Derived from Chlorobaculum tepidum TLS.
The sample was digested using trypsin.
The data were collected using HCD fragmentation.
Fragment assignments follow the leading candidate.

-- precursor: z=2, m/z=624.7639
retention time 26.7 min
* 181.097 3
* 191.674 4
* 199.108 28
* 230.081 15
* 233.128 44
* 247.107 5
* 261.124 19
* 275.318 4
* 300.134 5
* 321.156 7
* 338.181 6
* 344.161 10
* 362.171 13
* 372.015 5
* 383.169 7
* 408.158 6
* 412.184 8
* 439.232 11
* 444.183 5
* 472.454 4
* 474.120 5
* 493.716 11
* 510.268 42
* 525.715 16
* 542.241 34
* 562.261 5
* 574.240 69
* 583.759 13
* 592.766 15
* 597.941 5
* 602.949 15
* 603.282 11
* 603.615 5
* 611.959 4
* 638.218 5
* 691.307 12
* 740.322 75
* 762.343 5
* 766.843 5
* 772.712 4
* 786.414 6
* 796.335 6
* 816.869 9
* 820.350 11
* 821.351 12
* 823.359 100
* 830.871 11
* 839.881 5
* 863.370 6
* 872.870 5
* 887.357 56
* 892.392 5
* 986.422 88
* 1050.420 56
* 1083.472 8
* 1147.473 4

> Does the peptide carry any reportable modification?
Yes. What should be reported: oxidation on M4.

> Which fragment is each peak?
181.097 -> b2-H2O, 199.108 -> b2, 233.128 -> int. PY-CO, 261.124 -> int. PY, 321.156 -> y2-NH3, 338.181 -> y2, 344.161 -> b3-H2O, 362.171 -> b3, 408.158 -> int. PYM[+15.9949], 412.184 -> y7-CH4SO++, 439.232 -> y3, 444.183 -> y7++, 493.716 -> y8-CH4SO++, 510.268 -> y4, 525.715 -> y8++, 542.241 -> y9-CH4SO++, 574.240 -> y9++, 592.766 -> p-CH4SO++, 740.322 -> y6, 823.359 -> y7-CH4SO, 887.357 -> y7, 986.422 -> y8-CH4SO, 1050.420 -> y8, 1083.472 -> y9-CH4SO, 1147.473 -> y9

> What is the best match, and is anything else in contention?
1. TPYM[+15.9949]DDATYR [confident, 99%]